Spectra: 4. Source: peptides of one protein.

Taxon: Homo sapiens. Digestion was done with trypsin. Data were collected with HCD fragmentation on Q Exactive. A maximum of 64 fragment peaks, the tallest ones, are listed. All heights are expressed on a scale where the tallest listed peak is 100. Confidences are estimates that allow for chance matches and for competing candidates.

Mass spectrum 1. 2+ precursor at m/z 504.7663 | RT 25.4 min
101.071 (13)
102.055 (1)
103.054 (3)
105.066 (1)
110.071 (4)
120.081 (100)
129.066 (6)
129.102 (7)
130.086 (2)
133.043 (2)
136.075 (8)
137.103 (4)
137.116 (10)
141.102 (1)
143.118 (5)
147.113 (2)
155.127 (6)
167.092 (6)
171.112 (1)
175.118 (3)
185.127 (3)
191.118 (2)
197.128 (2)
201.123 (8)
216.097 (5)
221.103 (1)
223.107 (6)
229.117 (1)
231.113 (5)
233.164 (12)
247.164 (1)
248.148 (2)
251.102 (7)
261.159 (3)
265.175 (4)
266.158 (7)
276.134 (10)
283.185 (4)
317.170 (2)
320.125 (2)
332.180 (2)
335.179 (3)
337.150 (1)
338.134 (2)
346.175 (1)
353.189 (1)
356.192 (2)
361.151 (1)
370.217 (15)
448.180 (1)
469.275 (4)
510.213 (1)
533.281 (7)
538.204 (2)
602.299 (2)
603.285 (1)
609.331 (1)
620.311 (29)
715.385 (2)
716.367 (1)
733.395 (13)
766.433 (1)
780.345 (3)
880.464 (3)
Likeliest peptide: GAFLSYSQK[Label:13C(6)15N(2)]
Chance of being right: 99%
Marked peaks:
101.071 (13) "a2"
102.055 (1) "unassigned"
103.054 (3) "unassigned"
105.066 (1) "unassigned"
110.071 (4) "unassigned"
120.081 (100) "imm. F"
129.066 (6) "b2"
129.102 (7) "unassigned"
130.086 (2) "unassigned"
133.043 (2) "unassigned"
136.075 (8) "imm. Y"
137.103 (4) "unassigned"
137.116 (10) "y1-H2O"
141.102 (1) "unassigned"
143.118 (5) "unassigned"
147.113 (2) "unassigned"
155.127 (6) "y1"
167.092 (6) "unassigned"
171.112 (1) "unassigned"
175.118 (3) "unassigned"
185.127 (3) "unassigned"
191.118 (2) "unassigned"
197.128 (2) "unassigned"
201.123 (8) "internal LS"
216.097 (5) "internal SQ"
221.103 (1) "unassigned"
223.107 (6) "internal SY-CO"
229.117 (1) "unassigned"
231.113 (5) "unassigned"
233.164 (12) "internal FL-CO"
247.164 (1) "unassigned"
248.148 (2) "unassigned"
251.102 (7) "internal SY"
261.159 (3) "internal FL"
265.175 (4) "y2-H2O"
266.158 (7) "y2-NH3"
276.134 (10) "b3"
283.185 (4) "y2"
317.170 (2) "unassigned"
320.125 (2) "internal SYS-H2O"
332.180 (2) "unassigned"
335.179 (3) "unassigned"
337.150 (1) "unassigned"
338.134 (2) "internal SYS"
346.175 (1) "unassigned"
353.189 (1) "y3-NH3"
356.192 (2) "unassigned"
361.151 (1) "unassigned"
370.217 (15) "y3"
448.180 (1) "unassigned"
469.275 (4) "unassigned"
510.213 (1) "unassigned"
533.281 (7) "y4"
538.204 (2) "unassigned"
602.299 (2) "y5-H2O"
603.285 (1) "y5-NH3"
609.331 (1) "unassigned"
620.311 (29) "y5"
715.385 (2) "y6-H2O"
716.367 (1) "y6-NH3"
733.395 (13) "y6"
766.433 (1) "unassigned"
780.345 (3) "unassigned"
880.464 (3) "y7"

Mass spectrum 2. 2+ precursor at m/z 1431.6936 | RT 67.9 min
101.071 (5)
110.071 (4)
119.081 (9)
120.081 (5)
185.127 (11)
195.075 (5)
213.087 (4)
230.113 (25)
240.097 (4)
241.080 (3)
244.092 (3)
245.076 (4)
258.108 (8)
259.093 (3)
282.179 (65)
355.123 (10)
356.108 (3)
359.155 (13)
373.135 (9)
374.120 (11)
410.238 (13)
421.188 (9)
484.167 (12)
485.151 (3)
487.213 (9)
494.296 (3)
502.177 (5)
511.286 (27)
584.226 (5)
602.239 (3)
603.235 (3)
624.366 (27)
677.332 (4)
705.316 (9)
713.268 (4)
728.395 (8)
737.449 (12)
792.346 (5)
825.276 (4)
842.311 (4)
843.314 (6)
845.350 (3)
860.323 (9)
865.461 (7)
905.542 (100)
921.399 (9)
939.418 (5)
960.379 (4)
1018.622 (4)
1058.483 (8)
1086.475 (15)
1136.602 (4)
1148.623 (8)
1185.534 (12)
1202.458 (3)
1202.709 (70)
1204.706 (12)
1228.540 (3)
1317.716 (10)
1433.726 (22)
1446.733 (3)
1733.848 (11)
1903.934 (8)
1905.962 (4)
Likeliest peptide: TQEQDEEVGLGTEEDPSLPALLTQPR[Label:13C(6)15N(4)]
Chance of being right: 99%
Marked peaks:
101.071 (5) "imm. Q"
110.071 (4) "unassigned"
119.081 (9) "unassigned"
120.081 (5) "unassigned"
185.127 (11) "y1"
195.075 (5) "unassigned"
213.087 (4) "b2-NH3"
230.113 (25) "b2"
240.097 (4) "internal QE-H2O"
241.080 (3) "internal EE-H2O"
244.092 (3) "internal QD"
245.076 (4) "internal DE"
258.108 (8) "internal QE"
259.093 (3) "internal EE"
282.179 (65) "y2"
355.123 (10) "internal EQD-H2O"
356.108 (3) "internal DEE-H2O"
359.155 (13) "b3"
373.135 (9) "internal EQD"
374.120 (11) "internal DEE"
410.238 (13) "y3"
421.188 (9) "unassigned"
484.167 (12) "unassigned"
485.151 (3) "unassigned"
487.213 (9) "b4"
494.296 (3) "unassigned"
502.177 (5) "internal EQDE"
511.286 (27) "y4"
584.226 (5) "b5-H2O"
602.239 (3) "b5"
603.235 (3) "unassigned"
624.366 (27) "y5"
677.332 (4) "unassigned"
705.316 (9) "unassigned"
713.268 (4) "b6-H2O"
728.395 (8) "unassigned"
737.449 (12) "y6"
792.346 (5) "unassigned"
825.276 (4) "unassigned"
842.311 (4) "b7-H2O"
843.314 (6) "unassigned"
845.350 (3) "unassigned"
860.323 (9) "b7"
865.461 (7) "unassigned"
905.542 (100) "y8"
921.399 (9) "unassigned"
939.418 (5) "unassigned"
960.379 (4) "unassigned"
1018.622 (4) "y9"
1058.483 (8) "unassigned"
1086.475 (15) "unassigned"
1136.602 (4) "unassigned"
1148.623 (8) "unassigned"
1185.534 (12) "unassigned"
1202.458 (3) "unassigned"
1202.709 (70) "y11"
1204.706 (12) "unassigned"
1228.540 (3) "unassigned"
1317.716 (10) "unassigned"
1433.726 (22) "unassigned"
1446.733 (3) "unassigned"
1733.848 (11) "unassigned"
1903.934 (8) "unassigned"
1905.962 (4) "unassigned"

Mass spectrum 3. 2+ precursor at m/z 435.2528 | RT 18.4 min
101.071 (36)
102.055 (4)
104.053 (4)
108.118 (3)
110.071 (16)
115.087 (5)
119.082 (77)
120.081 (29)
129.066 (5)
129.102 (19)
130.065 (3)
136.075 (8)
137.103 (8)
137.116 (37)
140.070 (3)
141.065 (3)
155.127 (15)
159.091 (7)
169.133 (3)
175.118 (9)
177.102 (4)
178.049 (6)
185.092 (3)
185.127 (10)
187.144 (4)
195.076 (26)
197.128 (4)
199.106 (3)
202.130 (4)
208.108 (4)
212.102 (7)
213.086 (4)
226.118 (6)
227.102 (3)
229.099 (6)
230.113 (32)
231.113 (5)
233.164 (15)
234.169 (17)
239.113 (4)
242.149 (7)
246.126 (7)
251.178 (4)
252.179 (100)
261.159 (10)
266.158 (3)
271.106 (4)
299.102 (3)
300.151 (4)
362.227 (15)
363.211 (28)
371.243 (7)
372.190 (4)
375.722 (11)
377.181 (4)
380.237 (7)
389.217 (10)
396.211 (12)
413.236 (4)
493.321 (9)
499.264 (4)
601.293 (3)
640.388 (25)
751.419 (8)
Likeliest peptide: TQFLQPK[Label:13C(6)15N(2)]
Chance of being right: 99%
Marked peaks:
101.071 (36) "imm. Q"
102.055 (4) "unassigned"
104.053 (4) "unassigned"
108.118 (3) "unassigned"
110.071 (16) "unassigned"
115.087 (5) "unassigned"
119.082 (77) "unassigned"
120.081 (29) "imm. F"
129.066 (5) "unassigned"
129.102 (19) "unassigned"
130.065 (3) "unassigned"
136.075 (8) "unassigned"
137.103 (8) "unassigned"
137.116 (37) "y1-H2O"
140.070 (3) "unassigned"
141.065 (3) "unassigned"
155.127 (15) "y1"
159.091 (7) "unassigned"
169.133 (3) "unassigned"
175.118 (9) "unassigned"
177.102 (4) "unassigned"
178.049 (6) "unassigned"
185.092 (3) "unassigned"
185.127 (10) "unassigned"
187.144 (4) "unassigned"
195.076 (26) "unassigned"
197.128 (4) "unassigned"
199.106 (3) "unassigned"
202.130 (4) "unassigned"
208.108 (4) "unassigned"
212.102 (7) "b2-H2O"
213.086 (4) "b2-NH3"
226.118 (6) "unassigned"
227.102 (3) "unassigned"
229.099 (6) "unassigned"
230.113 (32) "b2"
231.113 (5) "unassigned"
233.164 (15) "unassigned"
234.169 (17) "y2-H2O"
239.113 (4) "unassigned"
242.149 (7) "unassigned"
246.126 (7) "unassigned"
251.178 (4) "unassigned"
252.179 (100) "y2"
261.159 (10) "unassigned"
266.158 (3) "unassigned"
271.106 (4) "unassigned"
299.102 (3) "unassigned"
300.151 (4) "unassigned"
362.227 (15) "y3-H2O"
363.211 (28) "y3-NH3"
371.243 (7) "unassigned"
372.190 (4) "unassigned"
375.722 (11) "unassigned"
377.181 (4) "b3"
380.237 (7) "y3"
389.217 (10) "internal QFL"
396.211 (12) "unassigned"
413.236 (4) "unassigned"
493.321 (9) "y4"
499.264 (4) "unassigned"
601.293 (3) "b5-NH3"
640.388 (25) "y5"
751.419 (8) "y6-NH3"

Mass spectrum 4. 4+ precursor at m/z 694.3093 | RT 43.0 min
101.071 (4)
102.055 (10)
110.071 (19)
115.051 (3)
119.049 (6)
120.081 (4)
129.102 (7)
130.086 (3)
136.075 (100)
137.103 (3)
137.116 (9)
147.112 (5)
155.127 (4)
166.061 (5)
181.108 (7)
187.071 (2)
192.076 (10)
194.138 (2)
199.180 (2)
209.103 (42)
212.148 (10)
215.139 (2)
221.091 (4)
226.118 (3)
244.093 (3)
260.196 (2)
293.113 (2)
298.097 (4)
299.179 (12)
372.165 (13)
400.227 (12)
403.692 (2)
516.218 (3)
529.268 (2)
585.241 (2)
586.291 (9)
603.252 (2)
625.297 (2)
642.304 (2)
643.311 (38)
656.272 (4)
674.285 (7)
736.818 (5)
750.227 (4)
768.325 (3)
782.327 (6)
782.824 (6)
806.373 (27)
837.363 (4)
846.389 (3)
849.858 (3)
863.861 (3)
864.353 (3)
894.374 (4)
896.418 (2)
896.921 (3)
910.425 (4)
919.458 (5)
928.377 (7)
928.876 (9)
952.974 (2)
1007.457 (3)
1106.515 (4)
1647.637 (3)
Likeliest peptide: AHYGSSAYGLVHC[Carbamidomethyl]C[Carbamidomethyl]YEIYGGETSGK[Label:13C(6)15N(2)]
Chance of being right: 99%
Marked peaks:
101.071 (4) "unassigned"
102.055 (10) "imm. E"
110.071 (19) "imm. H"
115.051 (3) "internal GG"
119.049 (6) "unassigned"
120.081 (4) "unassigned"
129.102 (7) "unassigned"
130.086 (3) "unassigned"
136.075 (100) "imm. Y"
137.103 (3) "unassigned"
137.116 (9) "y1-H2O"
147.112 (5) "unassigned"
155.127 (4) "y1"
166.061 (5) "unassigned"
181.108 (7) "a2"
187.071 (2) "internal GE"
192.076 (10) "unassigned"
194.138 (2) "y2-H2O"
199.180 (2) "unassigned"
209.103 (42) "b2"
212.148 (10) "y2"
215.139 (2) "unassigned"
221.091 (4) "internal YG"
226.118 (3) "unassigned"
244.093 (3) "internal GGE"
260.196 (2) "unassigned"
293.113 (2) "internal YE"
298.097 (4) "internal HC[Carbamidomethyl]"
299.179 (12) "y3"
372.165 (13) "b3"
400.227 (12) "y4"
403.692 (2) "y8(2+)"
516.218 (3) "b5"
529.268 (2) "y5"
585.241 (2) "b6-H2O"
586.291 (9) "y6"
603.252 (2) "b6"
625.297 (2) "y7-H2O"
642.304 (2) "unassigned"
643.311 (38) "y7"
656.272 (4) "b7-H2O"
674.285 (7) "b7"
736.818 (5) "unassigned"
750.227 (4) "unassigned"
768.325 (3) "unassigned"
782.327 (6) "b14(2+)"
782.824 (6) "b14(2+) 13C"
806.373 (27) "y8"
837.363 (4) "unassigned"
846.389 (3) "unassigned"
849.858 (3) "unassigned"
863.861 (3) "b15(2+)"
864.353 (3) "unassigned"
894.374 (4) "b9"
896.418 (2) "unassigned"
896.921 (3) "unassigned"
910.425 (4) "unassigned"
919.458 (5) "y9"
928.377 (7) "b16(2+)"
928.876 (9) "b16(2+) 13C"
952.974 (2) "unassigned"
1007.457 (3) "b10"
1106.515 (4) "b11"
1647.637 (3) "unassigned"

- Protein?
  DNA-directed RNA polymerase I subunit RPA1 (POLR1A, O95602).